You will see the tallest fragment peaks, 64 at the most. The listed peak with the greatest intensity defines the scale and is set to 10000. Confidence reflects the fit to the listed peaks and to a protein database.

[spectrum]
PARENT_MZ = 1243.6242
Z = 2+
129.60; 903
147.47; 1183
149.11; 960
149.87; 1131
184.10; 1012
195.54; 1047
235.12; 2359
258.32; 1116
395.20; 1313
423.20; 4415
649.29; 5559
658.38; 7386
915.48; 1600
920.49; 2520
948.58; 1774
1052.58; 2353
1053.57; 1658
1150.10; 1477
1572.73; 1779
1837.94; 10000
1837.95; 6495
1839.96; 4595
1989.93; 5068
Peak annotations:
y6+: 658.38
y8+ +EQ: 915.48
y17+: 1837.95
b4+: 423.20
b6+ +PE: 649.29
a4+: 395.20
Proposed sequence: TSPHPEPPSSEVNLVEQPSDVLK
Confidence: tentative
Other contenders: none in contention
Neutral mass: 2485.234 Da

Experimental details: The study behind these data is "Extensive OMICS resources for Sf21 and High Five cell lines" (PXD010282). The study covers Spodoptera frugiperda and Trichoplusia ni. Sample details: strain: High Five; material: cells; extract: tryptic peptides, high pH reversed-phase prefractionated; method: MaxQuant Andromeda peak list, HCD FTMS. Digested with trypsin. Fragment m/z values are singly charged equivalents where a charge could be assigned, and as recorded otherwise.